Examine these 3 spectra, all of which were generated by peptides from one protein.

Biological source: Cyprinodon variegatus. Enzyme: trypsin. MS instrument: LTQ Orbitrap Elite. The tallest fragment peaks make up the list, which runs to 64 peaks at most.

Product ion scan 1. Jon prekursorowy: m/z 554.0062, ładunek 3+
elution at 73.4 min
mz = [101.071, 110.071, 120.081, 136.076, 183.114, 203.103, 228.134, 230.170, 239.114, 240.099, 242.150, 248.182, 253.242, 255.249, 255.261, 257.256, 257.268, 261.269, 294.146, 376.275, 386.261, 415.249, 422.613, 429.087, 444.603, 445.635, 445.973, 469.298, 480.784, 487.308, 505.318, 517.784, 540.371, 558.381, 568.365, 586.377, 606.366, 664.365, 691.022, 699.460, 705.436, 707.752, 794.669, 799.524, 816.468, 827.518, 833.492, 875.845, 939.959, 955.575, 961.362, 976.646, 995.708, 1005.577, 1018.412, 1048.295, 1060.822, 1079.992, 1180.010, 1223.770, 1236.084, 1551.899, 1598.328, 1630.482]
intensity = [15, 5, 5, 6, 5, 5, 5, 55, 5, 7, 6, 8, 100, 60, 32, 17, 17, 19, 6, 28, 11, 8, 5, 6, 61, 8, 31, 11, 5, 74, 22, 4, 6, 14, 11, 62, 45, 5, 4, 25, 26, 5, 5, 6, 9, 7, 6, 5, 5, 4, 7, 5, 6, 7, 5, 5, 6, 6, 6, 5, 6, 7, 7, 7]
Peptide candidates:
1) EK[TMT6plex]VLQQVTEK[TMT6plex] (confidence 99%)
Fragment assignments:
ion	m/z
imm Q	101.07
tag ion	230.17
y1	376.28
b2-H2O	469.30
b2	487.31
y2	505.32
a3	558.38
b3-H2O	568.37
b3	586.38
y3	606.37
b4	699.46
y4	705.44
a5	799.52
y5-NH3	816.47
b5	827.52
y5	833.49
b6	955.58

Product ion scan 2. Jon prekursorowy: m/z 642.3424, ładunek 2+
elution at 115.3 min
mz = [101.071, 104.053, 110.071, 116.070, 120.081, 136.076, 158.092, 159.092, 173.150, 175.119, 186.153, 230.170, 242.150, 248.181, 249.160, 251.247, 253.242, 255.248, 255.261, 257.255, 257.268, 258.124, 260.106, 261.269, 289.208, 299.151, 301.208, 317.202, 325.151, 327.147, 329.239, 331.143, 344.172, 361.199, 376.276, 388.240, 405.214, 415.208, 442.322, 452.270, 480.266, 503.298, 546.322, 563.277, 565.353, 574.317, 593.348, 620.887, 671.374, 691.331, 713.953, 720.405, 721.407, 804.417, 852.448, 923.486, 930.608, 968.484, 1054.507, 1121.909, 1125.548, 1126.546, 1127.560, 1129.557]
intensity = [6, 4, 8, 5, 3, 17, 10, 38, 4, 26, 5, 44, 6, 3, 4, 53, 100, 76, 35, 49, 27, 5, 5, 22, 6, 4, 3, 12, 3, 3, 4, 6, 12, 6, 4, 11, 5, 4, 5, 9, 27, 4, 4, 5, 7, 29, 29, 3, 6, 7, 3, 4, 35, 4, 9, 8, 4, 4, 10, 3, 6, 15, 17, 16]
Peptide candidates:
1) [TMT6plex]-SYIQMAWR (confidence 99%)
Fragment assignments:
ion	m/z
imm Q	101.07
imm M	104.05
imm Y	136.08
y1-NH3	158.09
imm W	159.09
y1	175.12
tag ion	230.17
a1	289.21
b1	317.20
QMA internal	331.14
y2-NH3	344.17
y2	361.20
YIQ internal	405.21
y3-NH3	415.21
a2	452.27
b2	480.27
y4	563.28
a3	565.35
b3	593.35
y5	691.33
b4	721.41
y6	804.42
b5	852.45
b6	923.49

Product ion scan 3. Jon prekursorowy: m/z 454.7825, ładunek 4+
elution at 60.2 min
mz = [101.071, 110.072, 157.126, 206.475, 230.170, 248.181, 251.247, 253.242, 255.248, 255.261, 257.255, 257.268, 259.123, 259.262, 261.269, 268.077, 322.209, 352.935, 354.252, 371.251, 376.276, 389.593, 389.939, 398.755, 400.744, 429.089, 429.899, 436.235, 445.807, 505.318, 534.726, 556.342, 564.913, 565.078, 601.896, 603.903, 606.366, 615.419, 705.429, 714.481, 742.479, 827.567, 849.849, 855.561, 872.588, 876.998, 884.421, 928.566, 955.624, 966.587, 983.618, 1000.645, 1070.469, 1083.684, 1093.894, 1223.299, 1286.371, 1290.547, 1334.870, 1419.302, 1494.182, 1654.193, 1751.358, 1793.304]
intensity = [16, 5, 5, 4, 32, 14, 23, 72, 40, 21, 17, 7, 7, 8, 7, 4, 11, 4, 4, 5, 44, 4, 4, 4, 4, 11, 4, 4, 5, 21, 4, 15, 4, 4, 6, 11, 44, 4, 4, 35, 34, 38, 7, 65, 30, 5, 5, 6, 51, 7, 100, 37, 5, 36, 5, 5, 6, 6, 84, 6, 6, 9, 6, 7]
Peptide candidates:
1) REK[TMT6plex]VLQQVTEK[TMT6plex] (confidence 99%)
Fragment assignments:
ion	m/z
imm Q	101.07
tag ion	230.17
b3^2+	322.21
y1	376.28
y2	505.32
b7^2+	556.34
y3	606.37
a3	615.42
y4	705.43
a4	714.48
b4	742.48
a5	827.57
b5	855.56
a6	955.62
b6-NH3	966.59
b6	983.62

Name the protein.
Hydroxysteroid (11-beta) dehydrogenase 1-like a (A0A3Q2EB19).

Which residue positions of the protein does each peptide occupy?
REKVLQQVTEK (66-76), EKVLQQVTEK (67-76), SYIQMAWR (145-152).

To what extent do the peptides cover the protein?
Sequence coverage is 7% (19 of 287 residues).